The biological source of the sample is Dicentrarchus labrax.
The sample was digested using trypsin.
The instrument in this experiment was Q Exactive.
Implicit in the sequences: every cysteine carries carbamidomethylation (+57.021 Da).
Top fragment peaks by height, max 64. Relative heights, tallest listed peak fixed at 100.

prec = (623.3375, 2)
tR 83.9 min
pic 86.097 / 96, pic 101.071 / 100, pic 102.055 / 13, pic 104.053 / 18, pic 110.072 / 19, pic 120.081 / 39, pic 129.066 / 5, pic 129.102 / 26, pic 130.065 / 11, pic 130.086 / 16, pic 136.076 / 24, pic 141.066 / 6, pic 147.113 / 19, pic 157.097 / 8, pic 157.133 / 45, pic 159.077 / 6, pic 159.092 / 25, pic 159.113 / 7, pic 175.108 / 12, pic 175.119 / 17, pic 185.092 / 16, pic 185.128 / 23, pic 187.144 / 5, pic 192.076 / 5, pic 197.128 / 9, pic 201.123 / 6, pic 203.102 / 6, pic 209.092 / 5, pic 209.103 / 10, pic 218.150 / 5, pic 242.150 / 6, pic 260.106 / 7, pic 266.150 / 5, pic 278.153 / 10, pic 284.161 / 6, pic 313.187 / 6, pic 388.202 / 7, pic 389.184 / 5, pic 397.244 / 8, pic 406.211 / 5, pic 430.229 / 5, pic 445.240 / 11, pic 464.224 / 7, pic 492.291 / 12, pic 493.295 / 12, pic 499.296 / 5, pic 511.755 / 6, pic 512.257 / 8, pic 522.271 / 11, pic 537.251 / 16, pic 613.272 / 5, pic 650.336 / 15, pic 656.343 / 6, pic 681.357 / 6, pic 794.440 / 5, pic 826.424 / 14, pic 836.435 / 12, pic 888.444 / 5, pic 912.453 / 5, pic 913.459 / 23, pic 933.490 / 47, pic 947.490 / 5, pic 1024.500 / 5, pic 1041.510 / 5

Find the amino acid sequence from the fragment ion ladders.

With m/z 623.3375 and charge 2+, the precursor has a neutral mass of 1244.660 Da.

y ladder from the C-terminus, baseline water + proton = 19.018:
y1 147.113: +128.095 = K
y2 278.153: +131.040 = M
y3 406.211: +128.058 = Q
y4 537.251: +131.040 = M
y5 650.336: +113.085 = L/I
y? 836.435: +186.099 = possibly W, or S + V
y? 933.490: +97.055 = P
MH+ minus the last y ion: 312.18 = a stretch of undetermined residues

b fragments, read from the N-terminus, starting with one proton (1.007):
b2 185.128: +184.121 = possibly A + L/I
b3 313.187: +128.059 = Q

The steps fix <184.121>QP<186.099>LMQMK, where a mass stands for residues that they leave open. L is written for L/I.

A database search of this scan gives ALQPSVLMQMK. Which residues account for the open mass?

- AL: calculated 184.121, observed 184.121
- SV: calculated 186.100, observed 186.099
Its calculated mass is 1244.662 Da, and the precursor gives 1244.660.

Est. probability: 0.99
Ion assignments: 86.097 (imm(L/I)), 101.071 (imm(Q)), 104.053 (imm(M)), 129.102 (y(1)-H2O), 130.086 (y(1)-NH3), 147.113 (y(1)), 157.133 (a(2)), 185.128 (b(2)), 266.150 (internal PSV-H2O), 278.153 (y(2)), 284.161 (internal PSV), 313.187 (b(3)), 388.202 (y(3)-H2O), 389.184 (y(3)-NH3), 397.244 (internal PSVL), 406.211 (y(3)), 522.271 (y(9)-H2O 2+), 537.251 (y(4)), 650.336 (y(5)), 656.343 (internal PSVLMQ), 836.435 (y(7)), 933.490 (y(8))